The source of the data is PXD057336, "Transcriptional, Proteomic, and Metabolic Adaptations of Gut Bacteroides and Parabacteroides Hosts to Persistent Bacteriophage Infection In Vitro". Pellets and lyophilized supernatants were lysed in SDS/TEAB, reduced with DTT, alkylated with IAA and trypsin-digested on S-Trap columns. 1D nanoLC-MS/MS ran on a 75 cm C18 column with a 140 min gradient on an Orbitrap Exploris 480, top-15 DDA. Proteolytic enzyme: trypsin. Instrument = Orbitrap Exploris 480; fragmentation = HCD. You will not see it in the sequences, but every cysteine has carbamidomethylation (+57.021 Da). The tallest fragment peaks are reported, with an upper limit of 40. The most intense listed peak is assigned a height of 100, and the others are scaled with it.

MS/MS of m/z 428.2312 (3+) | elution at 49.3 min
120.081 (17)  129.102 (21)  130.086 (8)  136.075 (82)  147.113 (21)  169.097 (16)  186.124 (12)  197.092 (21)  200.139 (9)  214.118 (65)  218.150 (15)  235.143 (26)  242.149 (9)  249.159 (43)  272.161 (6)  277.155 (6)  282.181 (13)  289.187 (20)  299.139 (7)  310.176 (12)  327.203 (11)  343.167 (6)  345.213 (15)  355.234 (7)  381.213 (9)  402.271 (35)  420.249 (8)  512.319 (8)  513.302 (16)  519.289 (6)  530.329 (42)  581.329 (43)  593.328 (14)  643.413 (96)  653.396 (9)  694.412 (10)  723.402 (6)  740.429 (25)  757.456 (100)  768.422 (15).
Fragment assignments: Y immonium 136.075, a2 235.143, y1-H2O 129.102, y1 147.113, y6^2 345.213, y1-NH3 130.086
Leading candidate: VYAEMLVSDKK
Match confidence: uncertain
Competing matches: none close
Neutral mass: 1281.672 Da
Probable second peptide in the scan: VNIQLAAK, charge 2, m/z 428.77; its peaks: b2 214.118, y2 218.150, y3 289.187, b3 327.203, y4 402.271, y5 530.329, y6 643.413, y7 757.456